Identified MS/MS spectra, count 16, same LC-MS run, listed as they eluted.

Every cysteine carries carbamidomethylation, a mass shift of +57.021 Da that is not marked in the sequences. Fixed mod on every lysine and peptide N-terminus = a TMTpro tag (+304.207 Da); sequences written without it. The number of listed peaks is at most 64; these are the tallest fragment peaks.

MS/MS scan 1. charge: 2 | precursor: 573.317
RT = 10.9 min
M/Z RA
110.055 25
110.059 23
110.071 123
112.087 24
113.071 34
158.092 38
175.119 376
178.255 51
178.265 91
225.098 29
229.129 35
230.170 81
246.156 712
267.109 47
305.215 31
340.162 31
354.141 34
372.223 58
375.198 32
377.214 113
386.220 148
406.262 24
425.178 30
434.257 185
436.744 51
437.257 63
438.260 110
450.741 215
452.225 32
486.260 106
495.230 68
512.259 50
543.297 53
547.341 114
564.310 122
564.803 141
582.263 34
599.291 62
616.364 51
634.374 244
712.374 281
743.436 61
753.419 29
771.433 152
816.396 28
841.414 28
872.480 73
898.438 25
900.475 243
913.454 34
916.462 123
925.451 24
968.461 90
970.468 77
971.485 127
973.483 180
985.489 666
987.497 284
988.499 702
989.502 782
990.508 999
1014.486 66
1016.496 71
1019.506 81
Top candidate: ELSHEAR (confidence 99%)
Fragment assignments:
* 110.071 = imm H
* 112.087 = imm R-17
* 158.092 = y1-17
* 175.119 = y1
* 225.098 = int(SH)
* 229.129 = y2-17
* 246.156 = y2
* 267.109 = int(HE)
* 305.215 = whole tag
* 354.141 = int(SHE)
* 375.198 = y3
* 377.214 = b4-18^2
* 386.220 = b4^2
* 406.262 = a1
* 425.178 = int(SHEA)
* 434.257 = b1
* 450.741 = b5^2
* 486.260 = b6^2
* 495.230 = y4-17
* 512.259 = y4
* 547.341 = b2
* 564.310 = precursor-18^2
* 564.803 = precursor-17^2
* 582.263 = y5-17
* 599.291 = y5
* 616.364 = b3-18
* 634.374 = b3
* 712.374 = y6
* 743.436 = a4
* 753.419 = b4-18
* 771.433 = b4
* 872.480 = a5
* 900.475 = b5

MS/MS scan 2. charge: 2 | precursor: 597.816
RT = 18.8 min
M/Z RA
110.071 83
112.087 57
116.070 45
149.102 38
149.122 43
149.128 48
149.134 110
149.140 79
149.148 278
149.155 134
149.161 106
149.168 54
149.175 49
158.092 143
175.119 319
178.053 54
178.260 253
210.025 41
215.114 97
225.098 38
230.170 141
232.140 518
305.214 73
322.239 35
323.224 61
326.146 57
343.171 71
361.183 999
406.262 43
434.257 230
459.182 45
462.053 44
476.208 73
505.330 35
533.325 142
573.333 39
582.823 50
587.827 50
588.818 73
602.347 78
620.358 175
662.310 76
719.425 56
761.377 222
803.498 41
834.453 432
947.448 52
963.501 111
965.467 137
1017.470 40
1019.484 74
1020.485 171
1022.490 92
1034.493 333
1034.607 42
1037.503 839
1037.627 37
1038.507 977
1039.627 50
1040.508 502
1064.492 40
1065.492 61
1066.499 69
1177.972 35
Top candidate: EVSVDEGR (confidence 99%)
Fragment assignments:
* 112.087 = imm R-17
* 158.092 = y1-17
* 175.119 = y1
* 215.114 = y2-17
* 232.140 = y2
* 305.214 = whole tag
* 343.171 = y3-18
* 361.183 = y3
* 406.262 = a1
* 434.257 = b1
* 459.182 = y4-17
* 476.208 = y4
* 505.330 = a2
* 533.325 = b2
* 588.818 = precursor-18^2
* 602.347 = b3-18
* 620.358 = b3
* 662.310 = y6
* 719.425 = b4
* 761.377 = y7
* 834.453 = b5
* 963.501 = b6

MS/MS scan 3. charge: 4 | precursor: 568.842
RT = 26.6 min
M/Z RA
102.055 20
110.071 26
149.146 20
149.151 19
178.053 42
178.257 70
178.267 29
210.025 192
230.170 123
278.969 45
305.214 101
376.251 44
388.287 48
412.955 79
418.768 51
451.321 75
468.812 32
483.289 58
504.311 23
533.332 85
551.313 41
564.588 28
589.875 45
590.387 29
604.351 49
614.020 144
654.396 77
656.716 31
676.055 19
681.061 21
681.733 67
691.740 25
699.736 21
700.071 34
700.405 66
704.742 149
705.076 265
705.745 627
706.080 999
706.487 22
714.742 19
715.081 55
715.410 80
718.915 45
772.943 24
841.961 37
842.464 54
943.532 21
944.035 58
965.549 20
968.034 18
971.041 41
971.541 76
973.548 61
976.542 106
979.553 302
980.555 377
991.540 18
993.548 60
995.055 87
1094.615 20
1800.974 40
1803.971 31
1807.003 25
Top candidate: AQKELEEQTRK (confidence 90%)
Fragment assignments:
* 102.055 = imm E
* 305.214 = whole tag
* 376.251 = b1
* 418.768 = y4^2
* 451.321 = y1
* 468.812 = b3^2
* 483.289 = y5^2
* 504.311 = b2
* 533.332 = b4^2
* 564.588 = precursor-17^4
* 589.875 = b5^2
* 604.351 = y7^2
* 654.396 = b6^2
* 718.915 = b7^2
* 1094.615 = y6

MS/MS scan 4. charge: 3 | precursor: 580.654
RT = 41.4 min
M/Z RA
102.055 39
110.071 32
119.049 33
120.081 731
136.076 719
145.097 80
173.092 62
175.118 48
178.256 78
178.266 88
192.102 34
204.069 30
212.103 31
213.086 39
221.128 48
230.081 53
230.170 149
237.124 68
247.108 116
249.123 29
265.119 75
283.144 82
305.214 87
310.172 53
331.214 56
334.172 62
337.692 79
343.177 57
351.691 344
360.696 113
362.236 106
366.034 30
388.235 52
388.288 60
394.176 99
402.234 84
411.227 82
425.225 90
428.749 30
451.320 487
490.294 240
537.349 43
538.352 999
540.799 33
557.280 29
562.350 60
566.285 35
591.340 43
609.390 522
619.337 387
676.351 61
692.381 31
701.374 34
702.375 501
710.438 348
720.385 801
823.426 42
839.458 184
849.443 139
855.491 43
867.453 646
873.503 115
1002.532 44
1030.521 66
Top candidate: GQETFYTASK (confidence 99%)
Fragment assignments:
* 102.055 = imm E
* 120.081 = imm F
* 136.076 = imm Y
* 145.097 = int(TA-28)
* 173.092 = int(TA)
* 221.128 = int(TF-28)
* 237.124 = int(YT-28)
* 247.108 = int(YT-18)
* 249.123 = int(TF)
* 265.119 = int(YT)
* 305.214 = whole tag
* 362.236 = b1
* 451.320 = y1
* 490.294 = b2
* 538.352 = y2
* 591.340 = a3
* 609.390 = y3
* 619.337 = b3
* 702.375 = b4-18
* 710.438 = y4
* 720.385 = b4
* 839.458 = a5
* 849.443 = b5-18
* 855.491 = y5-18
* 867.453 = b5
* 873.503 = y5
* 1030.521 = b6

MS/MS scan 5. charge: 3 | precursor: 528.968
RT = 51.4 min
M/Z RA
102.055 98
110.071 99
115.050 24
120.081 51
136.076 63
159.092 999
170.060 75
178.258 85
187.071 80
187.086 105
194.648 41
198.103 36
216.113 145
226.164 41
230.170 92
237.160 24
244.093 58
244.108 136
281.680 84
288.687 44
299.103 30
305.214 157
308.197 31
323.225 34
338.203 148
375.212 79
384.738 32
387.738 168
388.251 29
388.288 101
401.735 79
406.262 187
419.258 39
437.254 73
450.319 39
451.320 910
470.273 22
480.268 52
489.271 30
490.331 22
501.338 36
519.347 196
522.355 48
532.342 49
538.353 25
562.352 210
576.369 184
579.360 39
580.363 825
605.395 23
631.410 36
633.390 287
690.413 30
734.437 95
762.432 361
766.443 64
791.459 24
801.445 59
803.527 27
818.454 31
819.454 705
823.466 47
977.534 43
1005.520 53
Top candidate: TLGGEGWEK (confidence 99%)
Fragment assignments:
* 102.055 = imm E
* 115.050 = int(GG)
* 159.092 = imm W
* 187.071 = int(GE)
* 216.113 = int(GW-28)
* 226.164 = y1^2
* 244.093 = int(GGE)
* 244.108 = int(GW)
* 281.680 = y2-18^2
* 305.214 = whole tag
* 375.212 = y3-17^2
* 406.262 = b1
* 451.320 = y1
* 501.338 = b2-18
* 519.347 = b2
* 562.352 = y2-18
* 576.369 = b3
* 580.363 = y2
* 605.395 = a4
* 633.390 = b4
* 734.437 = a5
* 762.432 = b5
* 766.443 = y3
* 791.459 = a6
* 801.445 = b6-18
* 819.454 = b6
* 823.466 = y4

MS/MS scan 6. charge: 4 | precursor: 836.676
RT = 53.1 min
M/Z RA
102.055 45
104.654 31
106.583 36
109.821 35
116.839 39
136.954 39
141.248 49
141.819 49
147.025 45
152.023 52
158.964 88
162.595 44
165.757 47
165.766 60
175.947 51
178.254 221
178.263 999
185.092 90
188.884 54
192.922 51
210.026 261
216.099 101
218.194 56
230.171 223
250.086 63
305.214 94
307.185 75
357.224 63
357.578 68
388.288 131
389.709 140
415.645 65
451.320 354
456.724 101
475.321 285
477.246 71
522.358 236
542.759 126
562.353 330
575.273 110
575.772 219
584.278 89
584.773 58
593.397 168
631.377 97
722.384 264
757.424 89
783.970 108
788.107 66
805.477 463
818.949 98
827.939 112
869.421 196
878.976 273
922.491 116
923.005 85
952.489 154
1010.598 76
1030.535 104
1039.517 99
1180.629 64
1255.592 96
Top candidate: GISCM[+15.9949]NTTVSESPFKCDPDAAK (confidence 99%)
Fragment assignments:
* 102.055 = imm E
* 305.214 = whole tag
* 451.320 = y1
* 475.321 = b2
* 522.358 = y2
* 562.353 = b3
* 593.397 = y3
* 722.384 = b4
* 805.477 = y5
* 869.421 = b5
* 878.976 = y10^2
* 922.491 = y11^2
* 952.489 = int(PFKCD)
* 1030.535 = y13^2

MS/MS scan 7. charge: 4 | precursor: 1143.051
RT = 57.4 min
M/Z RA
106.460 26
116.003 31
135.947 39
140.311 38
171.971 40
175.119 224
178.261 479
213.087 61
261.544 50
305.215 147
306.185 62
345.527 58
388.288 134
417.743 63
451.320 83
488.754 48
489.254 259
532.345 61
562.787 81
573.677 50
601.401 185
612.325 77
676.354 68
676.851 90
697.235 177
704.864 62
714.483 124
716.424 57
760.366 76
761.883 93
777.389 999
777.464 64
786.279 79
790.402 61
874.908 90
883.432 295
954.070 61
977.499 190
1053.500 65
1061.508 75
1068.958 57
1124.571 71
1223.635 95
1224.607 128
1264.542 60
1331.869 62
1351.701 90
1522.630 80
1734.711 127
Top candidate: ARENSDFVQGNGADLQDPAKIPDEEDQEDPYLNDR (confidence 90%)
Fragment assignments:
* 175.119 = y1
* 213.087 = int(DP)
* 305.215 = whole tag
* 489.254 = b6^2
* 532.345 = b2
* 562.787 = b7^2
* 601.401 = int(PAK)
* 612.325 = b8^2
* 676.354 = b9^2
* 676.851 = b9^2 M+1
* 704.864 = b10^2
* 714.483 = int(PAKI)
* 716.424 = int(DPAK)
* 760.366 = y6-17
* 761.883 = b11^2
* 777.389 = y6
* 790.402 = b12^2
* 874.908 = b14-17^2
* 883.432 = b14^2
* 977.499 = b6
* 1061.508 = b17^2
* 1124.571 = b7
* 1223.635 = b8
* 1224.607 = y18^2
* 1264.542 = y10
* 1351.701 = b9
* 1522.630 = y12
* 1734.711 = y14

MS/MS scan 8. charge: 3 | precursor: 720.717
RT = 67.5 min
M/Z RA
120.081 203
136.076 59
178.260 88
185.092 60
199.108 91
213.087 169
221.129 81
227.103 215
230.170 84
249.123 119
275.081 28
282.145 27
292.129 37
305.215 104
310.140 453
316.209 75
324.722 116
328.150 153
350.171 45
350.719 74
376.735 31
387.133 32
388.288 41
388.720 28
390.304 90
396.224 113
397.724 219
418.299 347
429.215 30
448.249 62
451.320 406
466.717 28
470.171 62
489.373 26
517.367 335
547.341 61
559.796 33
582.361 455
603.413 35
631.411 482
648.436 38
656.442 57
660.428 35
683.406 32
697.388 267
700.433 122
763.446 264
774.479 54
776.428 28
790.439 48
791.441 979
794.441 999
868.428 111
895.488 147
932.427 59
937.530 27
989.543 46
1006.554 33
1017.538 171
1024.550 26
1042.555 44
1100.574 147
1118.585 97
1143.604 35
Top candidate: LVNCPETFTPDMK (confidence 99%)
Fragment assignments:
* 120.081 = imm F
* 185.092 = int(PD-28)
* 199.108 = int(TP)
* 213.087 = int(PD)
* 221.129 = int(TF-28)
* 227.103 = int(PE)
* 249.123 = int(TF)
* 275.081 = int(NC)
* 305.215 = whole tag
* 310.140 = int(PET-18)
* 328.150 = int(PET)
* 350.171 = int(TFT)
* 387.133 = int(CPE)
* 388.720 = y4-18^2
* 390.304 = a1
* 397.724 = y4^2
* 418.299 = b1
* 448.249 = y5^2
* 451.320 = y1
* 489.373 = a2
* 517.367 = b2
* 582.361 = y2
* 603.413 = a3
* 631.411 = b3
* 697.388 = y3
* 763.446 = a4
* 776.428 = y4-18
* 791.441 = b4
* 794.441 = y4
* 895.488 = y5
* 989.543 = a6
* 1017.538 = b6
* 1024.550 = y6-18
* 1042.555 = y6
* 1100.574 = b7-18
* 1118.585 = b7
* 1143.604 = y7

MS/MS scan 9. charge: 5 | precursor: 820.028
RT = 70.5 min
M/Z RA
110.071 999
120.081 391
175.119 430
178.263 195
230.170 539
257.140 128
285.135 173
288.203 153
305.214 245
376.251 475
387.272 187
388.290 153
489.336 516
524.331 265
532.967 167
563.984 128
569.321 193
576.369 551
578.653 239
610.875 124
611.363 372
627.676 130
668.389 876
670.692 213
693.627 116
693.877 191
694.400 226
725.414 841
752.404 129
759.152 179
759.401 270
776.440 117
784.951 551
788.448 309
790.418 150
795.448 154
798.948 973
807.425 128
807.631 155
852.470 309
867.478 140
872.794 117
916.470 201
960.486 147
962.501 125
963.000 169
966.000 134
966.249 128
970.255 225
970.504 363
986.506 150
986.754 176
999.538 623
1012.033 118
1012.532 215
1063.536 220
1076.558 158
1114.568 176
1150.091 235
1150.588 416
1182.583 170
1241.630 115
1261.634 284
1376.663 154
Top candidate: AISPDKDNFHFEVKDDFDFGTM[+15.9949]SHVIR (confidence 99%)
Fragment assignments:
* 110.071 = imm H
* 120.081 = imm F
* 175.119 = y1
* 257.140 = int(FH-28)
* 285.135 = int(FH)
* 288.203 = y2
* 305.214 = whole tag
* 376.251 = b1
* 387.272 = y3
* 489.336 = b2
* 524.331 = y4
* 576.369 = b3
* 578.653 = b10^3
* 610.875 = b6^2
* 611.363 = y5
* 627.676 = b11^3
* 668.389 = b7^2
* 670.692 = b12^3
* 694.400 = y6-64
* 725.414 = b8^2
* 788.448 = b5
* 795.448 = y7-64
* 798.948 = b9^2
* 852.470 = y8-64
* 867.478 = b10^2
* 916.470 = y8
* 999.538 = y9-64
* 1063.536 = y9
* 1114.568 = y10-64
* 1261.634 = y11-64
* 1376.663 = y12-64

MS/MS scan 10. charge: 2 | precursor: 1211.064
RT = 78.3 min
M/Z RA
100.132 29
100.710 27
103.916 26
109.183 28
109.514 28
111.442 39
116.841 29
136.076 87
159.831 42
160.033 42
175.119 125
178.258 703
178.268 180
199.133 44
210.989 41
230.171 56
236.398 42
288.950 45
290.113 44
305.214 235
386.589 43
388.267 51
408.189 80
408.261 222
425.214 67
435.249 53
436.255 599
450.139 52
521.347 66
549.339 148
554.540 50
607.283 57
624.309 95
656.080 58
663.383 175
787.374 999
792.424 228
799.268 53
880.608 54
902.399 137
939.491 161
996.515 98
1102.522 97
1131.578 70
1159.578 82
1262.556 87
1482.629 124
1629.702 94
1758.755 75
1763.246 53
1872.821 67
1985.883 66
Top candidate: MINEFGYCSLDYGAAYSR (confidence 99%)
Fragment assignments:
* 136.076 = imm Y
* 175.119 = y1
* 305.214 = whole tag
* 408.189 = y3-17
* 408.261 = a1
* 425.214 = y3
* 436.255 = b1
* 521.347 = a2
* 549.339 = b2
* 607.283 = y6-17
* 624.309 = y6
* 663.383 = b3
* 787.374 = y7
* 792.424 = b4
* 902.399 = y8
* 939.491 = b5
* 996.515 = b6
* 1102.522 = y10
* 1131.578 = a7
* 1159.578 = b7
* 1262.556 = y11
* 1482.629 = y13
* 1629.702 = y14
* 1758.755 = y15
* 1985.883 = y17

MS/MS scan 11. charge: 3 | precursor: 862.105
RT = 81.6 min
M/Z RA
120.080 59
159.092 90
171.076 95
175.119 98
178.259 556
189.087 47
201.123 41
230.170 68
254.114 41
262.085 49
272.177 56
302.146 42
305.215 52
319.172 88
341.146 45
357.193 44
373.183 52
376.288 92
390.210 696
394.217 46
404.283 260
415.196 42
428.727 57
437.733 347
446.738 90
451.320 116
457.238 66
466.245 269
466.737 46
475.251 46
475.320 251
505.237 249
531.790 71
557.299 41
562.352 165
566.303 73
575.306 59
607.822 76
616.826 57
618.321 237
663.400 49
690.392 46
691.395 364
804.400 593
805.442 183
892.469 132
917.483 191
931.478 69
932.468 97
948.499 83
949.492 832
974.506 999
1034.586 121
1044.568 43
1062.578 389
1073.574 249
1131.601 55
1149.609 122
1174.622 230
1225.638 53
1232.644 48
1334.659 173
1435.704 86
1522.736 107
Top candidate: VASENSGLSTCTVGLWIDAGSR (confidence 99%)
Fragment assignments:
* 159.092 = imm W
* 171.076 = int(ST-18)
* 175.119 = y1
* 189.087 = int(ST)
* 201.123 = int(LS)
* 262.085 = int(TC)
* 302.146 = y3-17
* 305.215 = whole tag
* 319.172 = y3
* 357.193 = int(GLW)
* 373.183 = y4-17
* 376.288 = a1
* 390.210 = y4
* 404.283 = b1
* 415.196 = int(WID)
* 475.320 = b2
* 505.237 = y5
* 562.352 = b3
* 618.321 = y6
* 663.400 = a4
* 691.395 = b4
* 804.400 = y7
* 805.442 = b5
* 892.469 = b6
* 917.483 = y8
* 931.478 = b7-18
* 932.468 = b7-17
* 949.492 = b7
* 974.506 = y9
* 1034.586 = a8
* 1044.568 = b8-18
* 1062.578 = b8
* 1073.574 = y10
* 1131.601 = b9-18
* 1149.609 = b9
* 1174.622 = y11
* 1232.644 = b10-18
* 1334.659 = y12
* 1435.704 = y13
* 1522.736 = y14

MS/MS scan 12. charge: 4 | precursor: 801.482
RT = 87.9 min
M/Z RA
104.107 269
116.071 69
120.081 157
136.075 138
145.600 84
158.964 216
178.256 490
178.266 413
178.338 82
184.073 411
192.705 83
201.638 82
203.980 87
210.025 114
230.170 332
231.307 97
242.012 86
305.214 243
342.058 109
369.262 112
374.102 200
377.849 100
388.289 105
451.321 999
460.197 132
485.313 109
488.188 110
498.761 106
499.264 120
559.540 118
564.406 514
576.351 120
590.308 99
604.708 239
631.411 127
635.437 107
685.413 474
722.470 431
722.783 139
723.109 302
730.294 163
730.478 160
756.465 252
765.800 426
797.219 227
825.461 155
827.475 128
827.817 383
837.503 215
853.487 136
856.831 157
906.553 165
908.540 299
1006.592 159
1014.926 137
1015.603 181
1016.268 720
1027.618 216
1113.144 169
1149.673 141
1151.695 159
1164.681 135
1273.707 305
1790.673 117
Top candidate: KLEGDLKDLELQADSAIK (confidence 99%)
Fragment assignments:
* 305.214 = whole tag
* 369.262 = b1^2
* 451.321 = y1
* 564.406 = y2
* 576.351 = b5^2
* 604.708 = b8^3
* 635.437 = y3
* 685.413 = b10^3
* 722.470 = y4
* 723.109 = b11^3
* 765.800 = b12^3
* 797.219 = precursor-17^4
* 827.817 = b14^3
* 837.503 = y5
* 856.831 = b15^3
* 906.553 = b8^2
* 908.540 = y6
* 1027.618 = b10^2
* 1149.673 = y8
* 1151.695 = b5

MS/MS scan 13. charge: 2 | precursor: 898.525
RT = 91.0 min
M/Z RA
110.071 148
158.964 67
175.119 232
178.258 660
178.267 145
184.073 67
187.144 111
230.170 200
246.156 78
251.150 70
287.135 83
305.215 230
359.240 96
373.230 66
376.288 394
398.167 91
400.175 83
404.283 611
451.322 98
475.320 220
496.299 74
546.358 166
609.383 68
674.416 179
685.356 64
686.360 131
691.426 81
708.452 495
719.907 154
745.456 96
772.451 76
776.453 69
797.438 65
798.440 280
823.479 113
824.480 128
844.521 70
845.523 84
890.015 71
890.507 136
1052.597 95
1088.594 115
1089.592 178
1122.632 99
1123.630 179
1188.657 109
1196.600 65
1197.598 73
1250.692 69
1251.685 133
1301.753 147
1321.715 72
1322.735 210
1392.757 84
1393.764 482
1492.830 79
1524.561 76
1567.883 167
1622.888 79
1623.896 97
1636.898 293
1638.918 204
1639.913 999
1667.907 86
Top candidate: VAAQAVEDVLHIAR (confidence 99%)
Fragment assignments:
* 110.071 = imm H
* 175.119 = y1
* 246.156 = y2
* 305.215 = whole tag
* 359.240 = y3
* 376.288 = a1
* 404.283 = b1
* 475.320 = b2
* 496.299 = y4
* 546.358 = b3
* 609.383 = y5
* 674.416 = b4
* 691.426 = y6-17
* 708.452 = y6
* 745.456 = b5
* 823.479 = y7
* 844.521 = b6
* 890.015 = precursor-17^2
* 1088.594 = b8
* 1122.632 = y10
* 1250.692 = y11
* 1321.715 = y12
* 1392.757 = y13

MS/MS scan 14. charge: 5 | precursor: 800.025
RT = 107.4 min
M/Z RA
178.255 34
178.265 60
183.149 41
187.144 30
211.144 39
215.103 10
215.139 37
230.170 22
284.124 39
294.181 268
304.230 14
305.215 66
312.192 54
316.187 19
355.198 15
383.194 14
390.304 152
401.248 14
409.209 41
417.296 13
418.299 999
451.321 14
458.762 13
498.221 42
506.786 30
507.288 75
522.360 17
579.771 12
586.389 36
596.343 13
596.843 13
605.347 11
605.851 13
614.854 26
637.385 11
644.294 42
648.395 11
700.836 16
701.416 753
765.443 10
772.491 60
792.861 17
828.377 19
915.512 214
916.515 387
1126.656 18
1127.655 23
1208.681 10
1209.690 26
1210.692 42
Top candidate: AHEACGPMEIDSALNTVQTLKNELQDAK (confidence 90%)
Fragment assignments:
* 305.215 = whole tag
* 451.321 = y1
* 522.360 = y2
* 579.771 = b8^2
* 637.385 = y3
* 644.294 = b9^2
* 700.836 = b10^2
* 765.443 = y4
* 792.861 = b12-18^2
* 828.377 = b13-18^2

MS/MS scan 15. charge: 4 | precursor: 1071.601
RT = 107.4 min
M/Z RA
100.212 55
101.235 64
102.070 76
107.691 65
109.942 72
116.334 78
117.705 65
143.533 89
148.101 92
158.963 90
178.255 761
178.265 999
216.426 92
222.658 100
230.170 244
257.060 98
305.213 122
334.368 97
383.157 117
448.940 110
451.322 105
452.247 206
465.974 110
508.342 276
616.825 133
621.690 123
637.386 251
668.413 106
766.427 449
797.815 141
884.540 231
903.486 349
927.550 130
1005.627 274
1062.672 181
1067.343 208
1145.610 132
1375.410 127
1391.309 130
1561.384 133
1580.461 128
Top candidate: KQLEVEKLELQSALEEAEASLEHEEGK (confidence 90%)
Fragment assignments:
* 305.213 = whole tag
* 451.322 = y1
* 452.247 = y5^2
* 508.342 = y2
* 616.825 = y8^2
* 637.386 = y3
* 668.413 = b6^2
* 766.427 = y4
* 884.540 = b15^3
* 903.486 = y5
* 927.550 = b16^3
* 1005.627 = b9^2
* 1067.343 = precursor-17^4
* 1145.610 = y7
* 1561.384 = b20-17^2

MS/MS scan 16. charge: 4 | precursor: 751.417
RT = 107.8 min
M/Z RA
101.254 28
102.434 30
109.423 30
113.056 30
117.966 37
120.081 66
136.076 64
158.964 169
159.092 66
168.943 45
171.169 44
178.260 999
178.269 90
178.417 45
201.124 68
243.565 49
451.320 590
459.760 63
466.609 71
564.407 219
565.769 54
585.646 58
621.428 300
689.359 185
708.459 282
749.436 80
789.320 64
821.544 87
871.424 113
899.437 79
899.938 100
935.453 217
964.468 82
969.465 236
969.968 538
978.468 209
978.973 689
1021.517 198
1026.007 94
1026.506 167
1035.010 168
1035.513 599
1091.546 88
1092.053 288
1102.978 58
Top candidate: TELTWEEERDFGASLLLSGLK (confidence 90%)
Fragment assignments:
* 120.081 = imm F
* 159.092 = imm W
* 201.124 = int(SL)
* 451.320 = y1
* 564.407 = y2
* 621.428 = y3
* 708.459 = y4
* 749.436 = b4
* 821.544 = y5
* 899.437 = b12^2
* 899.938 = b12^2 M+1
* 969.465 = b14-18^2
* 969.968 = b14-17^2
* 978.468 = b14^2
* 1026.007 = b15-18^2
* 1026.506 = b15-17^2
* 1035.010 = b15^2
* 1091.546 = b16^2

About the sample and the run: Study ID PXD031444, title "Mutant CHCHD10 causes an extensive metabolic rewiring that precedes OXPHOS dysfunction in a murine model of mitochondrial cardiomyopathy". This one is from Mus musculus. The sample: material: heart. Cleavage enzyme: trypsin. Acquisition details: instrument Orbitrap Fusion Lumos, fragmentation HCD.